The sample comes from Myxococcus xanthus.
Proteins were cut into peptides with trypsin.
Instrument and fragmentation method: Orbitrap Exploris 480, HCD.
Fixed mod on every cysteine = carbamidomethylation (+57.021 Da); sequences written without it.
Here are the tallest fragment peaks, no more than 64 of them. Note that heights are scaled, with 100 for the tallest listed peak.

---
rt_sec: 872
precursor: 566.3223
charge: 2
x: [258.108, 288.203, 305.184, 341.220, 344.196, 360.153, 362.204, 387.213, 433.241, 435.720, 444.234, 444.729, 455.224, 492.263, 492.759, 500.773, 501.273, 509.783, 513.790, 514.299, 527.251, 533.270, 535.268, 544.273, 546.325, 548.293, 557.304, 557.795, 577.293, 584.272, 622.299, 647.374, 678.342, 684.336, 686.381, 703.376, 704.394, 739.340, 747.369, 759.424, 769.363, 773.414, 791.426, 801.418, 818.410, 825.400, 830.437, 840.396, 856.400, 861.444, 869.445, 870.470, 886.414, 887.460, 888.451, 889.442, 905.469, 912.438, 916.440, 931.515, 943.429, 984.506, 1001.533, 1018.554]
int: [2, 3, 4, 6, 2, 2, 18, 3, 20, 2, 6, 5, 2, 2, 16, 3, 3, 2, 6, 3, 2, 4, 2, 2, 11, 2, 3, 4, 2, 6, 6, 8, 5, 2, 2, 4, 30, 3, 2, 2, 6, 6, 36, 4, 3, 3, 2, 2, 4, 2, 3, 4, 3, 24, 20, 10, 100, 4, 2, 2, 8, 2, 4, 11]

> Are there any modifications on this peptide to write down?
Nope.

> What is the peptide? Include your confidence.
LLNSGTLAGTGK
Confidence: 0.99
Competing matches: none

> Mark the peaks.
305.184 y3 | 341.220 b3 | 344.196 y4-H2O | 360.153 internal NSGT | 362.204 y4 | 387.213 y9-H2O++ | 433.241 y5 | 444.234 y10-H2O++ | 444.729 y10-NH3++ | 500.773 y11-H2O++ | 501.273 y11-H2O++ M+1 | 509.783 y11++ | 546.325 y6 | 647.374 y7 | 686.381 y8-H2O | 704.394 y8 | 773.414 y9-H2O | 791.426 y9 | 887.460 y10-H2O | 888.451 y10-NH3 | 905.469 y10 | 1001.533 y11-NH3 | 1018.554 y11
Probably mixed in: STSSFSCLSR [z=2] - 535.268 y4 | 622.299 y5 | 769.363 y6 | 856.400 y7 | 943.429 y8